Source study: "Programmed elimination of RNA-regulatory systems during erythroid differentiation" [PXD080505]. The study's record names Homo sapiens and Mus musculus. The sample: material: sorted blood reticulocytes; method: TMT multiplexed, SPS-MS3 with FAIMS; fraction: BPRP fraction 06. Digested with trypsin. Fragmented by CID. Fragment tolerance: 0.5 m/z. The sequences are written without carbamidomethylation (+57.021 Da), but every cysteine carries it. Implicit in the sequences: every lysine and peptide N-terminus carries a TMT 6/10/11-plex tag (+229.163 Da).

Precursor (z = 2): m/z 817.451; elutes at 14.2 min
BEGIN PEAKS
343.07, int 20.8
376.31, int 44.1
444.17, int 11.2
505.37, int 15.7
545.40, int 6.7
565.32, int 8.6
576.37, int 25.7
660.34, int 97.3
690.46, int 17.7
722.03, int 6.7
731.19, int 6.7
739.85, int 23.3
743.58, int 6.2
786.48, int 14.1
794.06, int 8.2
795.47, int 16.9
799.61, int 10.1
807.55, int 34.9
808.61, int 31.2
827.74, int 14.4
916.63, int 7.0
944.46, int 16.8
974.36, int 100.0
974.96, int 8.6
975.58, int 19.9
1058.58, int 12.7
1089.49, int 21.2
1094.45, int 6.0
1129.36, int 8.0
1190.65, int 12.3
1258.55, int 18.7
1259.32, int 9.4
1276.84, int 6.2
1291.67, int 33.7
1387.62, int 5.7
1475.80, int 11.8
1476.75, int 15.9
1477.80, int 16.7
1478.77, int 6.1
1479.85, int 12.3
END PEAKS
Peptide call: LTTDFHNAEK (confidence 99%)
Mods: only the fixed ones | Formula: C67[13C]8H118N16[15N]2O22 | Calculated mass: 1632.8877 Da | Matched intensity: 69% | Precursor neutral mass: 1632.887 Da | Order not shown by the fragments: none
Fragment assignments:
BEGIN PEAKS
343.07, int 20.8 b1
376.31, int 44.1 y1
444.17, int 11.2 b2
505.37, int 15.7 y2
545.40, int 6.7 b3
565.32, int 8.6 b8 2+
576.37, int 25.7 y3
660.34, int 97.3 b4
690.46, int 17.7 y4
722.03, int 6.7 none
731.19, int 6.7 none
739.85, int 23.3 none
743.58, int 6.2 none
786.48, int 14.1 none
794.06, int 8.2 none
795.47, int 16.9 none
799.61, int 10.1 none
807.55, int 34.9 b5
808.61, int 31.2 none
827.74, int 14.4 y5
916.63, int 7.0 a6
944.46, int 16.8 b6
974.36, int 100.0 y6
974.96, int 8.6 none
975.58, int 19.9 none
1058.58, int 12.7 b7
1089.49, int 21.2 y7
1094.45, int 6.0 none
1129.36, int 8.0 b8
1190.65, int 12.3 y8
1258.55, int 18.7 b9
1259.32, int 9.4 none
1276.84, int 6.2 none
1291.67, int 33.7 y9
1387.62, int 5.7 none
1475.80, int 11.8 none
1476.75, int 15.9 none
1477.80, int 16.7 none
1478.77, int 6.1 none
1479.85, int 12.3 none
END PEAKS